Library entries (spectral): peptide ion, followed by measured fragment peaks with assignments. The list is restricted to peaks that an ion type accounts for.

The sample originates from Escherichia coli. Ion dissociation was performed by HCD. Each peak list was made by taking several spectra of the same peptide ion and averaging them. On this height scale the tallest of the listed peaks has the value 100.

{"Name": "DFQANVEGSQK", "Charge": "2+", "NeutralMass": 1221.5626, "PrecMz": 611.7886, "ions": [
  {"mz": 88.040, "intensity": 7, "annotation": "a1"},
  {"mz": 101.071, "intensity": 44, "annotation": "imm(Q)"},
  {"mz": 120.081, "intensity": 31, "annotation": "imm(F)"},
  {"mz": 129.102, "intensity": 9, "annotation": "y1-H2O"},
  {"mz": 130.086, "intensity": 5, "annotation": "y1-NH3"},
  {"mz": 147.113, "intensity": 10, "annotation": "y1"},
  {"mz": 235.107, "intensity": 100, "annotation": "a2"},
  {"mz": 258.144, "intensity": 6, "annotation": "y2-NH3"},
  {"mz": 263.102, "intensity": 21, "annotation": "b2"},
  {"mz": 275.171, "intensity": 5, "annotation": "y2"},
  {"mz": 362.203, "intensity": 6, "annotation": "y3"},
  {"mz": 391.160, "intensity": 13, "annotation": "b3"},
  {"mz": 401.213, "intensity": 4, "annotation": "y4-H2O"},
  {"mz": 419.224, "intensity": 25, "annotation": "y4"},
  {"mz": 462.197, "intensity": 6, "annotation": "b4"},
  {"mz": 530.257, "intensity": 6, "annotation": "y5-H2O"},
  {"mz": 548.267, "intensity": 26, "annotation": "y5"},
  {"mz": 647.335, "intensity": 10, "annotation": "y6"},
  {"mz": 761.378, "intensity": 20, "annotation": "y7"},
  {"mz": 832.415, "intensity": 36, "annotation": "y8"},
  {"mz": 943.448, "intensity": 11, "annotation": "y9-NH3"},
  {"mz": 960.472, "intensity": 8, "annotation": "y9"}
]}
Posterior probability: 99%

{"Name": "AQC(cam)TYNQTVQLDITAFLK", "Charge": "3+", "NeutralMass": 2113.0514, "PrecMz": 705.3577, "ions": [
  {"mz": 120.081, "intensity": 27, "annotation": "imm(F)"},
  {"mz": 129.103, "intensity": 20, "annotation": "y1-H2O"},
  {"mz": 136.076, "intensity": 31, "annotation": "imm(Y)"},
  {"mz": 147.113, "intensity": 17, "annotation": "y1"},
  {"mz": 200.103, "intensity": 96, "annotation": "b2"},
  {"mz": 260.197, "intensity": 21, "annotation": "y2"},
  {"mz": 407.264, "intensity": 23, "annotation": "y3"},
  {"mz": 461.179, "intensity": 18, "annotation": "b4"},
  {"mz": 579.352, "intensity": 38, "annotation": "y5"},
  {"mz": 807.463, "intensity": 28, "annotation": "y7"},
  {"mz": 920.537, "intensity": 25, "annotation": "y8"},
  {"mz": 1048.593, "intensity": 100, "annotation": "y9"}
]}
Posterior probability: 99%